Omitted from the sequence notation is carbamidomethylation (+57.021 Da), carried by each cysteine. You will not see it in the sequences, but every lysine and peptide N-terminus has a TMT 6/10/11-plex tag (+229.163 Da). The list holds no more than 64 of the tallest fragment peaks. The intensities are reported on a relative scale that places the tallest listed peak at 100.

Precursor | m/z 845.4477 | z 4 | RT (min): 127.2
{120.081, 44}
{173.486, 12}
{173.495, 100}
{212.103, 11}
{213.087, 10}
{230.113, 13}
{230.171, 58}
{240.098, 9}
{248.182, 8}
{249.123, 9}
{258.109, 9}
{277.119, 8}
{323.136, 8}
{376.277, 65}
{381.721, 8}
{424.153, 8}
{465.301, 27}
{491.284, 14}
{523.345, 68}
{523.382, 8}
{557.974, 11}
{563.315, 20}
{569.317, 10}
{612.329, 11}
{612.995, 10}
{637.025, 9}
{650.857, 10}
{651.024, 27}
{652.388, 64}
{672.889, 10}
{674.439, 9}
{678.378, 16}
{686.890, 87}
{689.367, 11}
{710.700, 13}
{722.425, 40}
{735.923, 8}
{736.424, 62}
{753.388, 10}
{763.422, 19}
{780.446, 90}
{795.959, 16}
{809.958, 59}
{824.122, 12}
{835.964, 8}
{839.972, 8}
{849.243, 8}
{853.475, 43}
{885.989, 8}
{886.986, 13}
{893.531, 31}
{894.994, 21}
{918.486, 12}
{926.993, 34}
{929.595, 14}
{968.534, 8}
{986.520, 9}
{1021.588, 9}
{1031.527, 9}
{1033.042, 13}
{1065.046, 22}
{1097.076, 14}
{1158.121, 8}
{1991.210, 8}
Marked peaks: {"y1": 376.277, "y2": 523.345, "y3": 652.388, "y4": 780.446, "y5": 893.531, "y6": 1021.588, "b4": 929.595, "b4++": 465.301, "b9++": 686.890, "b10++": 736.424, "b10+++": 491.284, "b11++": 809.958, "b12++": 853.475, "b12+++": 569.317, "b13++": 926.993, "b15++": 1065.046, "y4-NH3": 763.422, "y4-H2O++": 381.721, "b9-NH3++": 678.378, "b13-NH3++": 918.486, "QT-H2O internal": 212.103, "QT internal": 230.113, "EQ-H2O internal": 240.098, "FE-CO internal": 249.123, "EQ internal": 258.109, "FE internal": 277.119, "M[Oxidation]FE internal": 424.153, "imm. F": 120.081, "whole tag": 230.171}
Possible identities: {"KRADGANSNVFSM[Oxidation]FEQTQIQEFK": "99%"}
Mods: oxidation on M13; Intensity explained: 65%; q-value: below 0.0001; Precursor neutral mass: 3377.762 Da; Order not fixed by the main ion series: K1-D4, G5-N9, F14-E15, Q16-T17

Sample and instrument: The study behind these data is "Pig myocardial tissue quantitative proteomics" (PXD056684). The origin of the sample is Sus scrofa domesticus. The study asks how low cumulative doses of doxorubicin affect the myocardium of pigs with pre-existing left ventricular pressure overload from aortic banding. Sixteen pigs were split into control, doxorubicin, banding and banding plus doxorubicin groups, and the heart tissue was analysed by TMT10plex quantitative proteomics, with groups mixed within each multiplex run. Sample details: strain: Large White; material: myocardial tissue. Peptides were produced with trypsin as the protease. Recorded with HCD fragmentation (instrument: Orbitrap Fusion).